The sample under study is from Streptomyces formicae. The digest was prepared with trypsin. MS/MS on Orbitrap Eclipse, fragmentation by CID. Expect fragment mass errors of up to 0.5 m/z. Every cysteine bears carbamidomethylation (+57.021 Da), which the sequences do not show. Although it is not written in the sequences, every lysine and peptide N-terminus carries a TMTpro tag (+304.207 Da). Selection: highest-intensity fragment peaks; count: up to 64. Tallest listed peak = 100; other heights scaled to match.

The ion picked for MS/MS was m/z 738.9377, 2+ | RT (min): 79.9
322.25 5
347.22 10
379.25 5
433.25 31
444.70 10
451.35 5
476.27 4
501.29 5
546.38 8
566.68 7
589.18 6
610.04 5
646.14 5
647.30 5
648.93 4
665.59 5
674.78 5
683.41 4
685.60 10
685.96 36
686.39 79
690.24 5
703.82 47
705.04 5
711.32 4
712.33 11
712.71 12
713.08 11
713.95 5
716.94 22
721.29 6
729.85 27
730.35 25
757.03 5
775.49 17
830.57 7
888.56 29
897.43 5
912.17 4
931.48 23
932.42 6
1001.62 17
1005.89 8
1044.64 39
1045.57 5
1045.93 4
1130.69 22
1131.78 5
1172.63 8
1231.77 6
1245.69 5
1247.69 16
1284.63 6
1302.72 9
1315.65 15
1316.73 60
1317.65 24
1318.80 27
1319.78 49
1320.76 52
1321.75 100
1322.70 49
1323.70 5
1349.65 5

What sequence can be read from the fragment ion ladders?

Precursor (2+) at m/z 738.9377: neutral mass 1475.861 Da.

The y series is read from the C-terminus and starts from water plus a proton (19.018):
y? 347.22: +328.20 = a gap of unknown composition
y? 476.27: +129.05 = E
y? 830.57: +354.30 = a gap of unknown composition
y? 931.48: +100.91 = T
y? 1044.64: +113.16 = L/I
Subtract the last y ion from the whole peptide (MH+): 432.23 = Q with the terminal +304.21

b series, N-terminal end first, starting from the mass of a proton (1.007):
b1 433.25: +432.24 = Q with the terminal +304.21
b2 546.38: +113.13 = L/I
b4 775.49: +229.11 = a gap, perhaps D + N, or Q + T
b5 888.56: +113.07 = L/I
b6 1001.62: +113.06 = L/I
b7 1130.69: +129.07 = E
b8 1231.77: +101.08 = T
b9 1302.72: +70.95 = A
The gap from the last b ion to the whole peptide (MH+, less water) is 156.14, which corresponds to R

The complement of y 830.57 lies 128.18 from b 775.49: Q

QLTQLLETAR is the matched peptide, and its calculated mass is 1475.863 Da. Telling L from I takes more than these masses.

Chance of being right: 99%
Ions assigned: 347.22 (y_3), 433.25 (b_1), 476.27 (y_4), 546.38 (b_2), 729.85 (precursor-H2O++), 775.49 (b_4), 830.57 (y_7), 888.56 (b_5), 931.48 (y_8), 932.42 (y_8 iso1), 1001.62 (b_6), 1044.64 (y_9), 1045.57 (y_9 iso1), 1130.69 (b_7), 1131.78 (b_7 iso1), 1231.77 (b_8), 1302.72 (b_9)